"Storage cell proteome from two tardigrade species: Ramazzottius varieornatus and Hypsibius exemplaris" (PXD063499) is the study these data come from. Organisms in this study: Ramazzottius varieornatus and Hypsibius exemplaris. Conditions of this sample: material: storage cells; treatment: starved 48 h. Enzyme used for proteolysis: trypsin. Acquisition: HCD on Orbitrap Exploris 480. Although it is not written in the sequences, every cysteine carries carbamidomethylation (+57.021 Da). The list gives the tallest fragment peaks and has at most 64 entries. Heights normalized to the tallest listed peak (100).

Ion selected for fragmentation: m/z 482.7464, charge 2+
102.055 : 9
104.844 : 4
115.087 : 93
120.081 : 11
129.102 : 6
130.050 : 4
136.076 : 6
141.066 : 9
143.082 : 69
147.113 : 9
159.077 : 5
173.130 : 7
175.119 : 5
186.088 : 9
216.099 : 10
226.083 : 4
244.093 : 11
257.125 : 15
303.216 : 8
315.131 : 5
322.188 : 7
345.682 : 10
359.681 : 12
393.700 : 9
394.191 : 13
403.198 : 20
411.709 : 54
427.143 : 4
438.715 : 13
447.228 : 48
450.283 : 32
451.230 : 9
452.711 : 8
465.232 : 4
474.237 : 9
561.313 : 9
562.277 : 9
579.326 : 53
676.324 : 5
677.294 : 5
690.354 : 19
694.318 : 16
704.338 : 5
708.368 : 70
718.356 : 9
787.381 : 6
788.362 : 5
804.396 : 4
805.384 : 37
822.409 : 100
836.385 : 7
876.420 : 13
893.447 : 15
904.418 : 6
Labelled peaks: 822.409 y_6; 115.087 a_2; 708.368 y_5; 143.082 b_2; 411.709 y_6++; 579.326 y_4; 447.228 y_7++; 805.384 y_6-NH3; 450.283 y_3; 403.198 y_6-NH3++; 690.354 y_5-H2O; 893.447 y_7; 257.125 b_3; 876.420 y_7-NH3; 438.715 y_7-NH3++; 120.081 F immonium; 244.093 int. NE; 345.682 y_5-H2O++; 216.099 int. NE-CO; 186.088 int. AN; 474.237 precursor-NH3++; 561.313 y_4-H2O; 147.113 y_1; 102.055 E immonium; 303.216 y_2; 129.102 y_1-H2O; 315.131 int. ANE; 804.396 y_6-H2O; 226.083 int. NE-H2O
Best hit: AANEEFRK
Certainty: 99%
Other candidates: -
Theoretical neutral mass: 963.4774 Da
Mass error: +0.9 ppm
Explained intensity: 81%
Bonds covered: 7 of 7
From protein: Uncharacterized protein (RvY_07849, A0A1D1V3N4)
Organism: Ramazzottius varieornatus
Neutral mass: 963.478 Da
Cleavage: one end was not made by the enzyme